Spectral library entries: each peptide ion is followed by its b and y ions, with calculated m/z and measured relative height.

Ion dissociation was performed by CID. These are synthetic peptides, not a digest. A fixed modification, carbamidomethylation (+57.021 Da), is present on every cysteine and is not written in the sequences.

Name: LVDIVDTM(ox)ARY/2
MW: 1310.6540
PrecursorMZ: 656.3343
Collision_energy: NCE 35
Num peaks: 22
213.160 15 b2+
328.187 37 b3+
329.155 7 y5++
338.182 17 y2+
386.668 2 y6++
409.219 26 y3+
436.203 17 y7++
441.271 41 b4+
492.745 4 y8++
540.339 39 b5+
550.258 9 y9++
556.255 31 y4+
565.797 100 b10++
599.792 61 y10++
756.414 7 b7+
772.329 80 y6+
871.398 96 y7+
903.449 17 b8+
974.486 15 b9+
984.482 20 y8+
1099.509 48 y9+
1130.587 4 b10+

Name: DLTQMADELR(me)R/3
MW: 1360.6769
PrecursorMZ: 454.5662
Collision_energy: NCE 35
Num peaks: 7
229.118 9 b2+
294.185 4 y4++
330.166 2 b3+
345.236 1 y2+
387.217 4 y6++
516.766 16 y8++
567.290 100 y9++

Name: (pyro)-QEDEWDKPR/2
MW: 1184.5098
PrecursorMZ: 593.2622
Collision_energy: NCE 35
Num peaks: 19
175.119 7 y1+
241.082 5 b2+
258.150 1 y4++
272.172 53 y2+
351.190 14 y5++
356.109 16 b3+
400.267 100 y3+
415.711 29 y6++
457.680 2 b7++
473.225 23 y7++
485.151 26 b4+
506.206 1 b8++
515.294 50 y4+
671.231 32 b5+
701.373 38 y5+
786.258 7 b6+
830.416 1 y6+
914.353 1 b7+
1011.405 2 b8+

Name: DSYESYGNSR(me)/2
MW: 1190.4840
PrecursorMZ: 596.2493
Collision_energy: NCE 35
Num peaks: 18
189.135 2 y1+
203.066 2 b2+
276.167 8 y2+
349.167 2 y6++
366.130 8 b3+
390.210 11 y3+
447.231 76 y4+
495.172 100 b4+
538.736 3 y9++
582.204 19 b5+
610.294 46 y5+
697.326 86 y6+
745.268 20 b6+
802.289 6 b7+
826.369 40 y7+
916.332 5 b8+
989.432 7 y8+
1003.364 3 b9+

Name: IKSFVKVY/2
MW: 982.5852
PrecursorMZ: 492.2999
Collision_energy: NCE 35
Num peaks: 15
182.081 16 y1+
242.186 22 b2+
281.150 7 y2+
329.218 5 b3+
401.763 16 b7++
409.245 9 y3+
435.758 25 y7++
476.287 2 b4+
508.313 5 y4+
575.355 6 b5+
655.381 11 y5+
703.450 11 b6+
742.413 100 y6+
802.519 19 b7+
870.508 3 y7+

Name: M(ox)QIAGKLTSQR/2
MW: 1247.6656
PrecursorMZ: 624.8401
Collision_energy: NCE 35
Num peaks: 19
276.101 35 b2+
303.178 12 y2+
389.185 41 b3+
390.210 18 y3+
460.222 12 b4+
487.293 18 y9++
491.257 35 y4+
517.244 6 b5+
551.322 6 y10++
604.341 53 y5+
732.436 12 y6+
758.423 12 b7+
789.458 59 y7+
859.471 12 b8+
860.495 100 y8+
946.503 6 b9+
973.579 47 y9+
1074.561 6 b10+
1101.637 6 y10+

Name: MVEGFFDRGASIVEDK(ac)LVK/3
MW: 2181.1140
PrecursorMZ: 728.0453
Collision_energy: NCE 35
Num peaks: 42
231.116 7 b2+
246.181 4 y2+
359.265 4 y3+
360.159 6 b3+
417.180 2 b4+
436.758 10 y7++
493.300 5 y8++
520.237 2 b9++
529.371 9 y4+
536.816 9 y9++
555.755 12 b10++
564.249 7 b5+
572.335 3 y10++
599.271 25 b11++
600.845 1 y11++
644.398 22 y5+
655.814 40 b12++
678.896 7 y12++
705.348 39 b13++
711.317 17 b6+
736.409 6 y13++
769.869 13 b14++
773.440 71 y6+
809.944 40 y14++
826.344 41 b7+
827.383 17 b15++
872.509 78 y7+
883.478 17 y15++
912.435 79 b16++
968.977 28 b17++
976.510 100 y17++
982.445 3 b8+
985.593 25 y8+
1018.512 76 b18++
1026.044 16 y18++
1039.467 5 b9+
1072.625 14 y9+
1110.504 9 b10+
1143.662 2 y10+
1197.536 12 b11+
1200.683 2 y11+
1310.620 8 b12+

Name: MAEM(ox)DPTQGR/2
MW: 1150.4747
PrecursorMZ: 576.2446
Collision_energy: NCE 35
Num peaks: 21
175.119 5 y1+
203.085 8 b2+
232.140 22 y2+
279.653 3 y5++
332.127 14 b3+
360.199 11 y3+
410.685 4 y7++
461.247 7 y4+
475.206 27 y8++
479.163 15 b4+
510.724 26 y9++
558.299 100 y5+
594.190 35 b5+
673.326 45 y6+
691.243 2 b6+
792.290 4 b7+
820.362 35 y7+
920.349 14 b8+
949.404 19 y8+
977.370 2 b9+
1020.441 8 y9+

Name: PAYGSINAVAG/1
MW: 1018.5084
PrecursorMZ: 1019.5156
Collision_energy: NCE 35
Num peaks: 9
389.182 9 b4+
476.214 4 b5+
589.298 8 b6+
688.362 5 y8+
703.341 12 b7+
774.378 39 b8+
851.426 7 y9+
873.446 100 b9+
944.484 67 b10+

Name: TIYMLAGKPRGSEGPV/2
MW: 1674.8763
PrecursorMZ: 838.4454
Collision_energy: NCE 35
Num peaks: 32
272.160 2 y3+
378.202 15 b3+
401.203 2 y4+
463.756 2 y9++
492.267 5 y10++
509.243 10 b4+
527.786 3 y11++
545.257 2 y6+
566.321 2 b10++
584.328 7 y12++
622.327 16 b5+
638.348 1 b12++
649.848 20 y13++
693.364 10 b6+
701.358 2 y7+
702.869 12 b13++
731.380 69 y14++
750.385 4 b7+
779.906 8 b15++
787.922 4 y15++
798.410 100 y8+
878.480 5 b8+
926.505 18 y9+
983.527 67 y10+
1054.564 59 y11+
1131.634 4 b10+
1167.648 20 y12+
1188.656 1 b11+
1275.688 2 b12+
1298.688 5 y13+
1404.730 3 b13+
1461.752 6 y14+